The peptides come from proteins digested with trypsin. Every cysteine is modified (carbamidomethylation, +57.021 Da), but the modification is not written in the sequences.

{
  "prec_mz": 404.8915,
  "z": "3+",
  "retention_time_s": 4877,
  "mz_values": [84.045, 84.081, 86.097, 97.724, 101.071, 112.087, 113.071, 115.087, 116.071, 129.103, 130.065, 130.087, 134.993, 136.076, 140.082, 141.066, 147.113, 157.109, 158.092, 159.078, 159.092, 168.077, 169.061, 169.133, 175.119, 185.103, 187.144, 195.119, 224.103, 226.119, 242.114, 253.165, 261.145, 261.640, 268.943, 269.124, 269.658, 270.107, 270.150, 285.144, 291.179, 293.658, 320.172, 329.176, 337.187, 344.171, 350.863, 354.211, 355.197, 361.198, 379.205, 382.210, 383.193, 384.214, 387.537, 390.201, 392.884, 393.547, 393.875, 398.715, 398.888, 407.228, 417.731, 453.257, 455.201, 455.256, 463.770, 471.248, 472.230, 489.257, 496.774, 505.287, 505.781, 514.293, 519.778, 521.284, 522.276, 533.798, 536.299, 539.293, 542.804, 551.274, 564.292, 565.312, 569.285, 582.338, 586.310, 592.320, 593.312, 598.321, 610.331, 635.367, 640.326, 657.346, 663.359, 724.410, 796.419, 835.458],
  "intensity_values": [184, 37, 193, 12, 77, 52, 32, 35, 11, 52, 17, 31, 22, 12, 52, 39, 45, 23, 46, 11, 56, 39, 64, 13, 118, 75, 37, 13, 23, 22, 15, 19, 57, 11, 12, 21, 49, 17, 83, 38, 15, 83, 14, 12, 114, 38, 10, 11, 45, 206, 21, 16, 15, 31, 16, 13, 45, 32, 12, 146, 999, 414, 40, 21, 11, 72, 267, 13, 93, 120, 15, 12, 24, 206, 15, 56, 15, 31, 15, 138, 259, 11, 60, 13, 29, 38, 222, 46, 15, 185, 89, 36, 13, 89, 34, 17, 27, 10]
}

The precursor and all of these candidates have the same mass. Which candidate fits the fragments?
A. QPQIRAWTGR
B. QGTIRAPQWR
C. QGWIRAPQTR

Which one? B, QGTIRAPQWR. Matched b and y ions stand at 4 for A, 13 for B and 4 for C.

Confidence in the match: 99%
Ion assignments: 84.045 immonium Q-NH3, 86.097 immonium L/I, 101.071 a1, 112.087 immonium R-NH3, 141.066 int. GT-H2O, 157.109 y1-H2O, 158.092 a2, 159.078 int. GT, 159.092 immonium W, 168.077 b2-H2O, 169.061 b2-NH3, 175.119 y1, 226.119 int. PQ, 269.124 b3-H2O, 269.658 b5-H2O++, 270.107 b3-NH3, 270.150 b5-NH3++, 285.144 y4-NH3++, 293.658 y4++, 329.176 y5++, 344.171 y2-NH3, 361.198 y2, 382.210 b4-H2O, 383.193 b4-NH3, 398.715 y6-NH3++, 398.888 p-H2O+++, 407.228 y6++, 417.731 b8-H2O++, 453.257 int. RAPQ, 455.256 y7-NH3++, 463.770 y7++, 471.248 y3-H2O, 472.230 y3-NH3, 489.257 y3, 505.287 y8-H2O++, 505.781 y8-NH3++, 514.293 y8++, 519.778 b9++, 533.798 y9-H2O++, 539.293 b5-NH3, 542.804 y9++, 569.285 y4-NH3, 586.310 y4, 610.331 b6-NH3, 640.326 y5-NH3, 657.346 y5, 724.410 b7, 796.419 y6-NH3